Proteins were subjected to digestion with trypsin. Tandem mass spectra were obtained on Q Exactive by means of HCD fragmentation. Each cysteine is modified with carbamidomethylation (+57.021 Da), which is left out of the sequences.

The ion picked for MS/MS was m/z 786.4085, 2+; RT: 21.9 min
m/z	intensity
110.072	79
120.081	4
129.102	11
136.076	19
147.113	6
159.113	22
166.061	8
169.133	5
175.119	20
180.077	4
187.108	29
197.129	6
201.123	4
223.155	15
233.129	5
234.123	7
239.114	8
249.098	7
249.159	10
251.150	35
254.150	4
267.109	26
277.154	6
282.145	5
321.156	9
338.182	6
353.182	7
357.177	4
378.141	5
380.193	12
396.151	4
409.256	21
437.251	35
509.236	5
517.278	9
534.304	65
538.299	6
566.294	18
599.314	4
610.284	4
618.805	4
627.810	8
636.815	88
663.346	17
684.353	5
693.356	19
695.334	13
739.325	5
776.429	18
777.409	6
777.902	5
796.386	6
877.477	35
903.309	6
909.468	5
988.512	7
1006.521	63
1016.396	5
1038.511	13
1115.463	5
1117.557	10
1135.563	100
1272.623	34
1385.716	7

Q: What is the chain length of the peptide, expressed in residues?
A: 13 residues.

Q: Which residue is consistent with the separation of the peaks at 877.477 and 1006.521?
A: Gap 129.044: glutamate (E), residue mass 129.043.

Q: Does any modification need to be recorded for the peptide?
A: No, none.

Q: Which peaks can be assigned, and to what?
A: 175.12 is y1; 338.18 is y2; 534.30 is y4; 663.35 is y5; 776.43 is y6; 877.48 is y7; 1006.52 is y8; 1272.62 is y10; 636.82 is y10^2+; 1385.72 is y11; 693.36 is y11^2+; 187.11 is b2; 437.25 is b4; 566.29 is b5; 695.33 is b6; 796.39 is b7; 909.47 is b8; 1038.51 is b9; 1135.56 is b10; 321.16 is y2-17; 517.28 is y4-17; 988.51 is y8-18; 627.81 is y10-18^2+; 684.35 is y11-18^2+; 1117.56 is b10-18; 159.11 is a2; 409.26 is a4; 538.30 is a5; 777.41 is p-18^2+; 169.13 is internal PV-28; 197.13 is internal PV; 223.16 is internal LH-28; 239.11 is internal HE-28; 249.10 is internal HE-18; 251.15 is internal LH; 267.11 is internal HE; 378.14 is internal HEE-18; 380.19 is internal LHE; 396.15 is internal HEE; 509.24 is internal LHEE; 110.07 is immonium H; 136.08 is immonium Y

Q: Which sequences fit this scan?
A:
- SVLHEETLEPVYR 99%